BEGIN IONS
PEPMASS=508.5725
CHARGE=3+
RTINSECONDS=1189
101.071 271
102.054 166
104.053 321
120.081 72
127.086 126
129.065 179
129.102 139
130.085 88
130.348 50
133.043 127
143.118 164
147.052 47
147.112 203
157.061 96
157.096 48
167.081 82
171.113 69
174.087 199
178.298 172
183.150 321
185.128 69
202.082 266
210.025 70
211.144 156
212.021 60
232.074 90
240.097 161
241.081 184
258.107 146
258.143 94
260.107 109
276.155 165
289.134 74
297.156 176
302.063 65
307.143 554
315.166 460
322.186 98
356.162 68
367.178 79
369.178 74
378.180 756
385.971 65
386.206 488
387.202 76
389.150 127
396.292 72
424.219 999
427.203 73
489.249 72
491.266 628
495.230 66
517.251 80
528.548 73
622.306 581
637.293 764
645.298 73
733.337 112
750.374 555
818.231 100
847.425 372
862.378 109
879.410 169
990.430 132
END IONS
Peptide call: NSIAMQEQMLAC[+57.0215]K, secure, 99%
Modifications: carbamidomethylation on C12 | Mass error: +1.0 ppm | Backbone bonds with an ion: 11 of 12 | Precursor neutral mass: 1522.696 Da | Residues whose order the peaks leave open: N1-S2
Annotation: 378.180 y3, 491.266 y4, 622.306 y5, 750.374 y6, 307.143 y2, 386.206 b4, 315.166 b3, 104.053 Imm-M, 101.071 Imm-Q, 202.082 b2, 147.112 y1, 174.087 a2, 297.156 b3-H2O, 879.410 y7, 102.054 Imm-E, 240.097 int. QE-H2O, 258.107 int. QE, 129.102 y1-H2O, 990.430 y8-NH3, 133.043 Imm-C(cam), 389.150 int. MQE, 733.337 y6-NH3, 260.107 int. MQ, 862.378 y7-NH3, 232.074 int. AC[+57.0215], 130.085 y1-NH3, 517.251 b5, 367.178 y6-NH3++, 289.134 y2-H2O, 369.178 b4-NH3, 645.298 b6, 489.249 a5, 185.128 int. IA, 495.230 y8-H2O++

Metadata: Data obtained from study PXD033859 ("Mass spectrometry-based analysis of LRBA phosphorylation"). The biological material was derived from Mus musculus. Myc-tagged LRBA was overexpressed with the vasopressin V2 receptor in HEK293T cells and treated with the V2R agonist dDAVP or vehicle. LRBA was pulled down, gel-separated and digested with different proteases to map phosphorylation sites. Recorded for this sample: strain: HEK293T; extract: trypsin digest. Digestion protease: trypsin. Instrument | Orbitrap Fusion Lumos.